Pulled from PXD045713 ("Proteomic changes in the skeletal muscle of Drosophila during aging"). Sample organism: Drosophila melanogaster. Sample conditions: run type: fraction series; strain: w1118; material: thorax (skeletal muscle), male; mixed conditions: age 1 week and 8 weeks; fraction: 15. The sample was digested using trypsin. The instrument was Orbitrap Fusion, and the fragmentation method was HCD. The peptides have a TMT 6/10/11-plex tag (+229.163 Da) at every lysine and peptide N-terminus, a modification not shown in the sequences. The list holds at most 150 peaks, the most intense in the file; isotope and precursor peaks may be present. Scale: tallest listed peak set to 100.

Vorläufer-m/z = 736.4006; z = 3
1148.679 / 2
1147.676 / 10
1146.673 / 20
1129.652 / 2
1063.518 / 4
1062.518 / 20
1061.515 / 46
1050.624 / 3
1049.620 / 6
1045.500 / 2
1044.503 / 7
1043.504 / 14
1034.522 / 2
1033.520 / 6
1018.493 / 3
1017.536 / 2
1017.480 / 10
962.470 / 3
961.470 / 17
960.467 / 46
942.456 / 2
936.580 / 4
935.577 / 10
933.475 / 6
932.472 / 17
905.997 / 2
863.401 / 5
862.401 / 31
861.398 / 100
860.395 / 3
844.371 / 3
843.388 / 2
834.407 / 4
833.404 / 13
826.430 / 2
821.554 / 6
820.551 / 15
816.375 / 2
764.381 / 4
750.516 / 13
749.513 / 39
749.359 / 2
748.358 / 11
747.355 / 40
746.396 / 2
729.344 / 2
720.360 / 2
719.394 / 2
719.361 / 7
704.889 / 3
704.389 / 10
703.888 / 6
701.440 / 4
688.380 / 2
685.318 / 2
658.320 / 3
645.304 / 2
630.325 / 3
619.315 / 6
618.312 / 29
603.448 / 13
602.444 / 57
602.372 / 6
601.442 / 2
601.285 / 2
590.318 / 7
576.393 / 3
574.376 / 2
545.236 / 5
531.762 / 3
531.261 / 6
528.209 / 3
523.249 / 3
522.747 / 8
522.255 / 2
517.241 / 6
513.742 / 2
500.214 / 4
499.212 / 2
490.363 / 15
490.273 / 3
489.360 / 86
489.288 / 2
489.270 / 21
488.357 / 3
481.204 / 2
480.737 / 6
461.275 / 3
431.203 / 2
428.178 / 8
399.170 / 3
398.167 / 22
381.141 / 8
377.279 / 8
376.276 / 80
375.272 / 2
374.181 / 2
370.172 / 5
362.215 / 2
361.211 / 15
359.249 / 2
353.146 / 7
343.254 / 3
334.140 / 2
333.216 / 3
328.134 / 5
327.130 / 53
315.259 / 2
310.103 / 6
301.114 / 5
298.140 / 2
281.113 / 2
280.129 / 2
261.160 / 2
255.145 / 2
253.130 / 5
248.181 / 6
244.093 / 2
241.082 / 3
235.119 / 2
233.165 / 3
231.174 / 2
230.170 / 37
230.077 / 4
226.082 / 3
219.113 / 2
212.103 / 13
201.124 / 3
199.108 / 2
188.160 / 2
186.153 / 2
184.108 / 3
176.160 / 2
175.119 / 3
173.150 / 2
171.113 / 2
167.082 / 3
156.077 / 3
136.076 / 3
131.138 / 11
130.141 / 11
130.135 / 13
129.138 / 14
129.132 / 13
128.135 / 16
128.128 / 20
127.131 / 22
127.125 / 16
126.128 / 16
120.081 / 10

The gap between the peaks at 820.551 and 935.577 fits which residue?
The gap equals 115.026 and corresponds to aspartate (D), which has a residue mass of 115.027.

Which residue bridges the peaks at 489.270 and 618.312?
The spacing of 129.042 matches glutamate (E), whose residue mass is 129.043.

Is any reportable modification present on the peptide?
No modification to report.

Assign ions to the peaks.
y1 376.276; y2 489.360; y3 602.444; y4 749.513; y5 820.551; y6 935.577; y7 1049.620; y8 1146.673; b1 361.211; b2 489.270; b3 618.312; b4 747.355; b5 861.398; b6 960.467; b7 1061.515; y1-NH3 359.249; y8-NH3 1129.652; b3-NH3 601.285; b4-H2O 729.344; b5-H2O 843.388; b5-NH3 844.371; b6-H2O 942.456; b7-H2O 1043.504; a1 333.216; a2 461.275; a3 590.318; a4 719.361; a5 833.404; a6 932.472; a7 1033.520; internal TP-CO 171.113; internal PN-CO 184.108; internal TP 199.108; internal VT 201.124; internal PN 212.103; internal AF 219.113; internal EN-H2O 226.082; internal ND 230.077; internal FL-CO 233.165; internal EN 244.093; internal FL 261.160; internal NDA 301.114; internal PND 327.130; internal DAF 334.140; internal PNDA 398.167; internal TPND 428.178; internal PNDAF 545.236; internal PNDAFL 658.320; F immonium 120.081; tag ion 230.170; reporter 126.128; reporter 127.125; reporter 127.131; reporter 128.128; reporter 128.135; reporter 129.132; reporter 129.138; reporter 130.135; reporter 130.141; reporter 131.138; tag ion isotope 231.174; internal PND isotope 328.134; b1 isotope 362.215; y1 isotope 377.279; internal PNDA isotope 399.170; b2 isotope 490.273; y2 isotope 490.363; y3 isotope 603.448; b3 isotope 619.315; a4 isotope 720.360; b4 isotope 748.358; b4 2nd isotope 749.359; y4 isotope 750.516; y5 isotope 821.554; a5 isotope 834.407; b5 isotope 862.401; b5 2nd isotope 863.401; a6 isotope 933.475; y6 isotope 936.580; b6 isotope 961.470; b6 2nd isotope 962.470; a7 isotope 1034.522; b7-H2O isotope 1044.503; b7-H2O 2nd isotope 1045.500; y7 isotope 1050.624; b7 isotope 1062.518; b7 2nd isotope 1063.518; y8 isotope 1147.676; y8 2nd isotope 1148.679

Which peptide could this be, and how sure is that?
MQEENVTPNDAFLLK (high)

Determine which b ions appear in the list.
b1, b2, b3, b4, b5, b6 and b7.

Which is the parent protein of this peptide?
Leucine-rich PPR motif-containing protein, mitochondrial (bsf, Q9VJ86), residues 984 to 998.